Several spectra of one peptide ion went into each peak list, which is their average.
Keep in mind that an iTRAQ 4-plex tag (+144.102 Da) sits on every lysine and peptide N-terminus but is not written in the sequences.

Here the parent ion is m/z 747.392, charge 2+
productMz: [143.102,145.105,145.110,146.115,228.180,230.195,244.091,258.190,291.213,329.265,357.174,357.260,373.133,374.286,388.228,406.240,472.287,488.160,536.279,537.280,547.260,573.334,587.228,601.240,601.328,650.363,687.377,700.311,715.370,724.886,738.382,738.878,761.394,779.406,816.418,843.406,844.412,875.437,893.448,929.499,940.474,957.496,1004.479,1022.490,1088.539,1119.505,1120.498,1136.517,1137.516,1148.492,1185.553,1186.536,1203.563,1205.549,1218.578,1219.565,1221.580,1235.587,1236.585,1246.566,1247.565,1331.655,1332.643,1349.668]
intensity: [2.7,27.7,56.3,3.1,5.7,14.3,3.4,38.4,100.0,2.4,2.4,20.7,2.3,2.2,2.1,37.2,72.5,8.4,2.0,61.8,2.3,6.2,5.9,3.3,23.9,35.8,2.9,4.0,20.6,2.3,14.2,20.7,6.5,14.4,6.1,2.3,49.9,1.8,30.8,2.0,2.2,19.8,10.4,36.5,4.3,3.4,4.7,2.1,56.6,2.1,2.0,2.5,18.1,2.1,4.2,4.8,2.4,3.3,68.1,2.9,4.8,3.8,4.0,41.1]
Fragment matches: y1 291.21; y2 406.24; y3 537.28; y4 650.36; y5 779.41; y6 893.45; y7 1022.49; y8 1137.52; y9 1236.59; b1 258.19; b2 357.26; b3 472.29; b4 601.33; b5 715.37; b6 844.41; b7 957.50; b8 1088.54; b9 1203.56; y2-H2O 388.23; y5-H2O 761.39; y6-H2O 875.44; y7-H2O 1004.48; y8-H2O 1119.51; y8-NH3 1120.50; y9-H2O 1218.58; y9-NH3 1219.57; b7-NH3 940.47; b9-H2O 1185.55; b9-NH3 1186.54; a1 230.20; a2 329.27; a4 573.33; a5 687.38; a6 816.42; a7 929.50; parent-H2O 2+ 738.38; parent-NH3 2+ 738.88; EN internal 244.09; NEI internal 357.17; ENE internal 373.13; DENE internal 488.16; cleaved tag 145.11; cleaved tag isotope 146.12
Peptide: IVDENEIMDK, 99%
Modifications: only the fixed ones
Calculated monoisotopic mass: 1492.7687 Da
Share of listed intensity explained: 87%
Backbone bonds with an ion: 9 of 9
Stretches of unproven order: none

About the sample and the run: The biological source of the sample is Plasmodium falciparum. Frag. method: HCD.